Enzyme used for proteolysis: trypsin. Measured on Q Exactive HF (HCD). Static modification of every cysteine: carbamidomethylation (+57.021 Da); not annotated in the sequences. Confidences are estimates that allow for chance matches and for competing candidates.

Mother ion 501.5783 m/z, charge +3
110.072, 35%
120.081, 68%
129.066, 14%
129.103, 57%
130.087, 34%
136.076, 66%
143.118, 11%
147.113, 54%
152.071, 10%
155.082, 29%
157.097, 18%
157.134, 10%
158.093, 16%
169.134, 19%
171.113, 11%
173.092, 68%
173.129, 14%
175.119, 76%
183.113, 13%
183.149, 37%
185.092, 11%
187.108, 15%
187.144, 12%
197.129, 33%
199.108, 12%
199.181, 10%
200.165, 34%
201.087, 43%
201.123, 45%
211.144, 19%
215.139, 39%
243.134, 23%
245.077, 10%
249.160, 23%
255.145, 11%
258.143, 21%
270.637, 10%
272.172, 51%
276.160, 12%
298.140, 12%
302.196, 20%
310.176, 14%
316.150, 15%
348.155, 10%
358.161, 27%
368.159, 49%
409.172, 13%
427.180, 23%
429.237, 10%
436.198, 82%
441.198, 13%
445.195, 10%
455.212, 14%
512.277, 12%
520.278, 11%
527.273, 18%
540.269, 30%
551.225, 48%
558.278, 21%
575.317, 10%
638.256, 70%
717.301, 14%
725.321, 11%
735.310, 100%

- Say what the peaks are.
  158.093,y1-NH3
175.119,y1
215.139,a2
243.134,b2
298.140,DVT-H2O internal
316.150,DVT internal
358.161,b3
368.159,y6++
436.198,y3
445.195,EDVT internal
540.269,b5-H2O
551.225,y4
558.278,b5
638.256,y5
717.301,y6-H2O
735.310,y6

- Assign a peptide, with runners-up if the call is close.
  IEDVTPIPSDCTR (confidence 0.99)

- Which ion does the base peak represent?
  At m/z 735.310: y6, corresponding to the last 6 residues (PSDCTR), charge 1+.

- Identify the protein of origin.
  Small ribosomal subunit protein uS11 (rps-14, P48150, Caenorhabditis elegans), residues 130 to 142.

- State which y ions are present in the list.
  y1, y3, y4, y5 and y6.

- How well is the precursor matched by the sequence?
  Using the theoretical m/z of 501.5767, one obtains an error of +3.2 ppm.